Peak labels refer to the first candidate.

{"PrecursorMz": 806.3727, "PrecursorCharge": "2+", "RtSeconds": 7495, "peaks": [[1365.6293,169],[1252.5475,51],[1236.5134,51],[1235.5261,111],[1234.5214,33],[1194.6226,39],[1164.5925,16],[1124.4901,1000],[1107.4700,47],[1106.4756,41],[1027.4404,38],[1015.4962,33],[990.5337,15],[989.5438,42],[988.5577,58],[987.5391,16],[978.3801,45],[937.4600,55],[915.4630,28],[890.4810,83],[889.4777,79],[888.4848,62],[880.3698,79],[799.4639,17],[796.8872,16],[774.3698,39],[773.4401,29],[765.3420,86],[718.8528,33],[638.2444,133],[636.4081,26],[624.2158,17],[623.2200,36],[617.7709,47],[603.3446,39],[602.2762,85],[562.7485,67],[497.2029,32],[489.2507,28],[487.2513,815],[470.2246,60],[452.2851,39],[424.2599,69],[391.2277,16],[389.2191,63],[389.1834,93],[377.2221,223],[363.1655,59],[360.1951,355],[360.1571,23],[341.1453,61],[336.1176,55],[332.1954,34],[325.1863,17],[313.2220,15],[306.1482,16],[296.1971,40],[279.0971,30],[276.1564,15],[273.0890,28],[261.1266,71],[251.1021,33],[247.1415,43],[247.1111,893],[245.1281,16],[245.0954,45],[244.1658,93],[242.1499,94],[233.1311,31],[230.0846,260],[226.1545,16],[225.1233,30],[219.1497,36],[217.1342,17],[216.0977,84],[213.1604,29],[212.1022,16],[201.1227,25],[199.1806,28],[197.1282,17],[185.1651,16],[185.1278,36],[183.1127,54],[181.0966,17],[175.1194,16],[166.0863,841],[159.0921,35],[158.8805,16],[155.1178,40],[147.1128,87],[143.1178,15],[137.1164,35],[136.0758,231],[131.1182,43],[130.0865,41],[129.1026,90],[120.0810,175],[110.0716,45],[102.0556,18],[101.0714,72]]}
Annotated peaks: y1 (147.1128), y2 (276.1564), y4 (487.2513), y5 (602.2762), y6 (765.3420), y7 (880.3698), y8 (1027.4404), y9 (1124.4901), y9++ (562.7485), y10 (1252.5475), y11 (1365.6293), b2 (247.1111), b3 (360.1951), y1-H2O (129.1026), y1-NH3 (130.0865), y4-NH3 (470.2246), y9-H2O (1106.4756), y10-NH3 (1235.5261), y10-H2O++ (617.7709), b2-CH4SO (183.1127), b3-CH4SO (296.1971), parent-CH4SO++ (774.3698), internal-PN (212.1022), internal-PF-CO (217.1342), internal-M(ox)L-CO (233.1311), internal-LQ (242.1499), internal-PF (245.1281), internal-DY-CO (251.1021), internal-M(ox)L (261.1266), internal-DY (279.0971), internal-PNE (341.1453), internal-PFD (360.1571), internal-M(ox)LQ (389.1834), internal-PFDYD (638.2444), immonium Q (101.0714), immonium E (102.0556), immonium F (120.0810), immonium Y (136.0758), y9-H2O isotope (1107.4700)
Peptide: VM(ox)LQPFDYDPNEK
Confidence in the match: almost certain, 99%
PTMs: oxidation on M2
Formula: C72H106N16O24S
Calculated mass: 1610.7287 Da

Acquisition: The sample originates from Homo sapiens. Peptides were fragmented with HCD.